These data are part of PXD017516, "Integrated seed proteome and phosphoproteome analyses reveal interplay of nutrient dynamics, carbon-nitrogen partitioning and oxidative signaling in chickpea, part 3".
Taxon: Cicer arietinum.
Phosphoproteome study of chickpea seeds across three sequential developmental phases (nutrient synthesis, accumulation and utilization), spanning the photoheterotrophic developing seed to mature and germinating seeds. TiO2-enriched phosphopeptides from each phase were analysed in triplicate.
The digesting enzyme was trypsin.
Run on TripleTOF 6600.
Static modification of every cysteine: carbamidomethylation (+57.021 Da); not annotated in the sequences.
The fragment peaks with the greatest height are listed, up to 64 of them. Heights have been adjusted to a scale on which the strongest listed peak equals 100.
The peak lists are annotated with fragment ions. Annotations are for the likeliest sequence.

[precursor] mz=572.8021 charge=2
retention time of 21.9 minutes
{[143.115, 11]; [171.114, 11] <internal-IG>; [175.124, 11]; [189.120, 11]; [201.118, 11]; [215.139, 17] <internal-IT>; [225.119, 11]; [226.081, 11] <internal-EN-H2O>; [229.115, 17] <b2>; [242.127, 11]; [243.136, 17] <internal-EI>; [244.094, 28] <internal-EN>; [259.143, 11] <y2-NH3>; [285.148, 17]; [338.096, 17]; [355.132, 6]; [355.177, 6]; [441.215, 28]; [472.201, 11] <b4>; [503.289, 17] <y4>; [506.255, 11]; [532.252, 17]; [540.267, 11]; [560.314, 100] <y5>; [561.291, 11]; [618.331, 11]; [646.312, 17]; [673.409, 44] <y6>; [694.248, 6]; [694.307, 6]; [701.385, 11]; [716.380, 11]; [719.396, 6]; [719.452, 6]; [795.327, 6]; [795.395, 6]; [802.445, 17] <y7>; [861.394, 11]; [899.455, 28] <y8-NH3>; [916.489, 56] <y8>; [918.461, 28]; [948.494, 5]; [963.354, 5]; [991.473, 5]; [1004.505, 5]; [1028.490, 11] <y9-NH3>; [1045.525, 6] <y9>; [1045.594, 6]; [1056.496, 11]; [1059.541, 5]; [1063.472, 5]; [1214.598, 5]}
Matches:
1) VENEIGNITR (firm)
Modified residues: none
Calculated monoisotopic mass: 1143.5884 Da
Precursor mass error: +1.1 ppm
Share of listed intensity explained: 53%
Bond coverage: 6 of 9
From protein: tRNA (Cytosine(34)-C(5))-methyltransferase-like (LOC101488989, A0A1S2YD41)
Taxon: Cicer arietinum
Order not fixed by the main ion series: N7-R10